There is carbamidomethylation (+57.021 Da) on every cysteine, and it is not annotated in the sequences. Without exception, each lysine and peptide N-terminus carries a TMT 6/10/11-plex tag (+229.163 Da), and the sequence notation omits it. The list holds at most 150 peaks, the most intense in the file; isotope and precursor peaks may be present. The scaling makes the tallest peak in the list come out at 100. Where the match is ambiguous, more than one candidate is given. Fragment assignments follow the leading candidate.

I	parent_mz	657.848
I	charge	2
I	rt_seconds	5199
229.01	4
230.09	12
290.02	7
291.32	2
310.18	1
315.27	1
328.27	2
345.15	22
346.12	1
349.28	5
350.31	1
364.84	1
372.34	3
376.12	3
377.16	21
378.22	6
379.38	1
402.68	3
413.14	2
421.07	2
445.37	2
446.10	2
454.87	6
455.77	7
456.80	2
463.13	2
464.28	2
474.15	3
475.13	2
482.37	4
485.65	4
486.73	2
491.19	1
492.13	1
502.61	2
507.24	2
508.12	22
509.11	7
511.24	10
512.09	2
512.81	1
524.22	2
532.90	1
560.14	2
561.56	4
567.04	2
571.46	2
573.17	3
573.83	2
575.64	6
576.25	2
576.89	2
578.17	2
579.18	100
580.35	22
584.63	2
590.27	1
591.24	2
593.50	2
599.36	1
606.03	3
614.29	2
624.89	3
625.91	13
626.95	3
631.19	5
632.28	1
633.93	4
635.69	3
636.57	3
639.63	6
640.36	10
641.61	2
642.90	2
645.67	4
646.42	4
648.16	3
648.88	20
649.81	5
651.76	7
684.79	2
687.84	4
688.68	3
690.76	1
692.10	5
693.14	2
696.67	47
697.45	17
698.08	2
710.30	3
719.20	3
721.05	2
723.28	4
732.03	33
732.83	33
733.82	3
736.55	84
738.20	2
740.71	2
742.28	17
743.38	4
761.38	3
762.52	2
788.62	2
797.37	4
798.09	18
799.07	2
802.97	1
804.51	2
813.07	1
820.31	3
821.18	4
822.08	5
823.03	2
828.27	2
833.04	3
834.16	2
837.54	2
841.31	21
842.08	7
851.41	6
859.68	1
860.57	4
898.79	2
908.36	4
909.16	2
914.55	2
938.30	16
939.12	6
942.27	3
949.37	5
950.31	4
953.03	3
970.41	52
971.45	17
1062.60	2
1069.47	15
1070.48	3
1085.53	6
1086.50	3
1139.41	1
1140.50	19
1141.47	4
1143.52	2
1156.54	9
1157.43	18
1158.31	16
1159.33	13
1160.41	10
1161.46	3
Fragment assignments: y3 +VAR = 345.15, y4 +E = 474.15, y5 +V = 573.17, y6 +Y = 736.55, y7 +D = 851.41, y8 +S = 938.30, b1 +F = 377.16, b3 +SD = 579.18, b4 +Y = 742.28, b5 +V = 841.31, b6 +E = 970.41, b7 +V = 1069.47, b8 +A = 1140.50, b2-H2O = 446.10, parent-H2O++ = 648.88, b1 iso1 = 378.22, b3 iso1 = 580.35, b4 iso1 = 743.38, y8 iso1 = 939.12, b6 iso1 = 971.45, b7 iso1 = 1070.48, b8 iso1 = 1141.47
Best hit: FSDYVEVAR, very strong
Formula: C57[13C]4H92N13[15N]O18
Taxon: Mus musculus
Measured neutral mass: 1313.681 Da
Order not shown by the fragments: none

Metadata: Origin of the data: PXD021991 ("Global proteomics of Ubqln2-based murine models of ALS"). The study covers Homo sapiens and Mus musculus. Sample conditions: material: hippocampus; tmt channels: Ubqln2 knockout and wild type littermates mixed; method: TMT10-plex SPS-MS3, Orbitrap Fusion; fraction: 4. enzyme=trypsin. Note that fragmentation was by CID. Low-resolution MS/MS; allow 0.5 m/z on fragment masses.